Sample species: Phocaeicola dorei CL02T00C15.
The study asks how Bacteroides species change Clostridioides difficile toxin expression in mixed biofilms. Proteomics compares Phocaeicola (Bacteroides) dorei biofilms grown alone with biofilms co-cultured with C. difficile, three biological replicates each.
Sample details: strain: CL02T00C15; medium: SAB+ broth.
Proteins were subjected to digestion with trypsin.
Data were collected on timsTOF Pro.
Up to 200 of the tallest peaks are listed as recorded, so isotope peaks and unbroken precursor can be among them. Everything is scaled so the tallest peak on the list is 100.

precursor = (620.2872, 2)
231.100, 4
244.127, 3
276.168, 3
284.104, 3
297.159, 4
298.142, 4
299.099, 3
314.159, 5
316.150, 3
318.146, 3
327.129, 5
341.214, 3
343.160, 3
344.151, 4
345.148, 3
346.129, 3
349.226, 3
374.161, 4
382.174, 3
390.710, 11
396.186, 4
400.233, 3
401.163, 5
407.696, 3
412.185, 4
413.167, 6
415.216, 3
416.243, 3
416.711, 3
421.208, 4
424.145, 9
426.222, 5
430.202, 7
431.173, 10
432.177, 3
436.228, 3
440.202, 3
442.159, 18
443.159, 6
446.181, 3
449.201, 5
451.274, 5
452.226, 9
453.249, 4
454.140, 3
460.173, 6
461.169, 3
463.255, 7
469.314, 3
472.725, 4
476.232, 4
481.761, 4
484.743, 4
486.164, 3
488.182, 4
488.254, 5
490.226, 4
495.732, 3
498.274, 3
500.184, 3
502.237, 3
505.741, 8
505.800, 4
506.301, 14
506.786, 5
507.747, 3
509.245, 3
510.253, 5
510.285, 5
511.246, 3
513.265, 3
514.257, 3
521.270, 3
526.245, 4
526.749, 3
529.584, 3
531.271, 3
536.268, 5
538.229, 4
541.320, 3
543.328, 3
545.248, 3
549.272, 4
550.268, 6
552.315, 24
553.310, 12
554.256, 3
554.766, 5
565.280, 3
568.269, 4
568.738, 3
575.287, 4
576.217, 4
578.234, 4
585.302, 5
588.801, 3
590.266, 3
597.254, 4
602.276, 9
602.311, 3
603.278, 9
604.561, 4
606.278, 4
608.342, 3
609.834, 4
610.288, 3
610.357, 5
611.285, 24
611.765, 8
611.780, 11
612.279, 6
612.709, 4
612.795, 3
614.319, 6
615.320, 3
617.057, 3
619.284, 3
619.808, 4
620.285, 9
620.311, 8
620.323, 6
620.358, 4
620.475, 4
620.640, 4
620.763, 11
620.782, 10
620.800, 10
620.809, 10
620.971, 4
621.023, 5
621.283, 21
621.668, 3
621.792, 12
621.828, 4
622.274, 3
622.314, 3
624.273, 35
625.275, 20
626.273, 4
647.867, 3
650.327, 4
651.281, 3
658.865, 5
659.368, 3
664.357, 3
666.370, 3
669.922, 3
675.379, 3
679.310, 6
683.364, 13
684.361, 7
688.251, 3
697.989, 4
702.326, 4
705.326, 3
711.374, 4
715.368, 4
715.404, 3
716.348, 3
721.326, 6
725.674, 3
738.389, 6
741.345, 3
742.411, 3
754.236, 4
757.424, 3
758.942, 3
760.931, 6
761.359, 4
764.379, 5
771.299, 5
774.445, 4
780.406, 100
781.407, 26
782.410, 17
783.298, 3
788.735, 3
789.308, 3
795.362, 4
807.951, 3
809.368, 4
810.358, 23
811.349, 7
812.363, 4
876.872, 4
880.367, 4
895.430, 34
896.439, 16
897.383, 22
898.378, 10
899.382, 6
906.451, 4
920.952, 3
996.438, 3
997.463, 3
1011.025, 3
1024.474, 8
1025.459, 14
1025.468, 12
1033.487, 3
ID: GGTEDPMTLYR (confidence 99%)
Modifications: none; Chemical formula: C52H82N14O19S; Monoisotopic mass: 1238.5601 Da; Mass error: -0.2 ppm; Matched intensity: 29%; Backbone bonds with an ion: 6 of 10; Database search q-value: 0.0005
Fragment assignments:
- b4-H2O, 327.129
- b4, 345.148
- internal-TED, 346.129
- y6^2, 390.710
- a5, 432.177
- b5-H2O, 442.159
- b5-H2O 13C, 443.159
- y3, 451.274
- b5, 460.173
- internal-MTLY, 509.245
- y4, 552.315
- y9-H2O^2, 554.256
- y9-NH3^2, 554.766
- p-H2O^2, 611.285
- p-NH3^2, 611.765
- y5, 683.364
- y5 13C, 684.361
- b7, 688.251
- b8-H2O, 771.299
- y6, 780.406
- y6 13C, 781.407
- y6 13C2, 782.410
- b8, 789.308
- y7, 895.430
- y7 13C, 896.439
- y8, 1024.474